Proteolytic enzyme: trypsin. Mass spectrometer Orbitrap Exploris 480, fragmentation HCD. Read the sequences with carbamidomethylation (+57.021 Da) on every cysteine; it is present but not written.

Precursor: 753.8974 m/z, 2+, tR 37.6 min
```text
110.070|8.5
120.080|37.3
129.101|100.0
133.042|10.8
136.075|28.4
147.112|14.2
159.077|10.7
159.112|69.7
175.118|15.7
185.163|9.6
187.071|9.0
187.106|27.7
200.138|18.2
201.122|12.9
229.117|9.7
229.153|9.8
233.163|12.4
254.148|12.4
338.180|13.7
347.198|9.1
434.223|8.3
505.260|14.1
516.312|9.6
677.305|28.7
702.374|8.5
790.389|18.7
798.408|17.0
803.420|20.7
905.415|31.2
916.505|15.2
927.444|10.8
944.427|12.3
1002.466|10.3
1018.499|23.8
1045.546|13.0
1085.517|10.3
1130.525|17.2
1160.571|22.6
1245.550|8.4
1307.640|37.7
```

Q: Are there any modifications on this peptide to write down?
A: No, there is none to report.

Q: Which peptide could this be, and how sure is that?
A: AKFDELTADLVER - high, 99%

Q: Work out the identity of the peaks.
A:
  1307.64 y11
  120.08 immonium F
  1160.57 y10
  803.42 y7
  200.14 b2
  175.12 y1
  916.51 y8
  1045.55 y9
  516.31 y4
  702.37 y6

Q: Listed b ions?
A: b2.

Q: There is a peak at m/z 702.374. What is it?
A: The ion observed at m/z 702.374 is y6. It represents the last 6 residues (ADLVER), charge 1+.

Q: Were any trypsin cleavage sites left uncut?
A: 1 found, after K2.